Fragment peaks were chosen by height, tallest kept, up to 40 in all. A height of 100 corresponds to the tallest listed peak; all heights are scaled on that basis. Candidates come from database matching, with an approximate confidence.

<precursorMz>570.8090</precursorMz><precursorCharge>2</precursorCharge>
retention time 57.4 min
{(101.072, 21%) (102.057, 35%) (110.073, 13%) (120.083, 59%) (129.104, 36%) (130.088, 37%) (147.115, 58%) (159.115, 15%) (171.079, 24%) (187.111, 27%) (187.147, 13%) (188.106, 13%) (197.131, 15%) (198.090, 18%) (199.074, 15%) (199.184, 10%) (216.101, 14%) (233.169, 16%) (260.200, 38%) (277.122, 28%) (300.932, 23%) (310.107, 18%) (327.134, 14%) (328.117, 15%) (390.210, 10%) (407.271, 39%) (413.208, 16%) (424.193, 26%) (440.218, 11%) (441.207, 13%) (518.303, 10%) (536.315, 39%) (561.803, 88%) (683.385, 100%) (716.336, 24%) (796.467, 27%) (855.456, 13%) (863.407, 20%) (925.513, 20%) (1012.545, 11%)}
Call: QSEIFEFLK 99%
Modifications: none
Chemical formula: C54H81N11O16
Precursor mass error: +15.0 ppm
Cleavages seen: 8 of 8
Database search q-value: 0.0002
Observed mass: 1139.603 Da
Interpreted peaks: 147.115: y1, 260.200: y2, 407.271: y3, 536.315: y4, 683.385: y5, 796.467: y6, 925.513: y7, 1012.545: y8, 216.101: b2, 129.104: y1-18, 130.088: y1-17, 518.303: y4-18, 198.090: b2-18, 199.074: b2-17, 327.134: b3-18, 328.117: b3-17, 440.218: b4-18, 441.207: b4-17, 716.336: b6-18, 863.407: b7-18, 101.072: a1, 188.106: a2, 561.803: precursor-18^2, 277.122: int FE, 390.210: int EIF, 424.193: int FEF, 102.057: Imm-E, 120.083: Imm-F

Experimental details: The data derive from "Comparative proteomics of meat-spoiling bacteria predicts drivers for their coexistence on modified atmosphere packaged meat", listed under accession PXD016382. Conditions of this sample: material: bacterial cells; medium: meat simulation medium; time: exponential growth phase. The digestion used trypsin. Acquired on Q Exactive HF-X with HCD.